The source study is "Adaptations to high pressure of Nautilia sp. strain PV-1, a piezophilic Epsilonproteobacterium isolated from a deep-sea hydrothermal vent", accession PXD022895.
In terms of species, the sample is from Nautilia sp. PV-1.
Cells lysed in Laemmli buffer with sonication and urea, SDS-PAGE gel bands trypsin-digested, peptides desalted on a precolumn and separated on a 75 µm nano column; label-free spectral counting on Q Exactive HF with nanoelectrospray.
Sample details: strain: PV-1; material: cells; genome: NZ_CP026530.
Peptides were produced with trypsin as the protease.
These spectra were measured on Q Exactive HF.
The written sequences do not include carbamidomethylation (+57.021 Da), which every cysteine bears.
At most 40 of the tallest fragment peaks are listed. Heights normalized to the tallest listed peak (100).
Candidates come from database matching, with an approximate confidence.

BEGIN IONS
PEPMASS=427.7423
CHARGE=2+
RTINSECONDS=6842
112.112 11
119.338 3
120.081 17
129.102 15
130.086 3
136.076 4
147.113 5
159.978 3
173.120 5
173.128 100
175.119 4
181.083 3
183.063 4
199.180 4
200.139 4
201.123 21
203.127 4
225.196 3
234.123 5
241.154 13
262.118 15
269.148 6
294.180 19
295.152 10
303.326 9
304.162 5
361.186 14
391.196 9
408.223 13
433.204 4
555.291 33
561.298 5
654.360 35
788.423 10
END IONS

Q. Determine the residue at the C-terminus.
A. K, that is, lysine.

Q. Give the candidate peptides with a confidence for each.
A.
- SLVFNFK, firm

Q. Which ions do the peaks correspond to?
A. 147.11 = y1, 294.18 = y2, 408.22 = y3, 555.29 = y4, 654.36 = y5, 201.12 = b2, 561.30 = b5, 129.10 = y1-18, 130.09 = y1-17, 391.20 = y3-17, 173.13 = a2, 234.12 = internal-FN-28, 262.12 = internal-FN, 361.19 = internal-VFN, 120.08 = imm. F

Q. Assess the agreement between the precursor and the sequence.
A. m/z calculated: 427.7422. Resulting error: +0.3 ppm.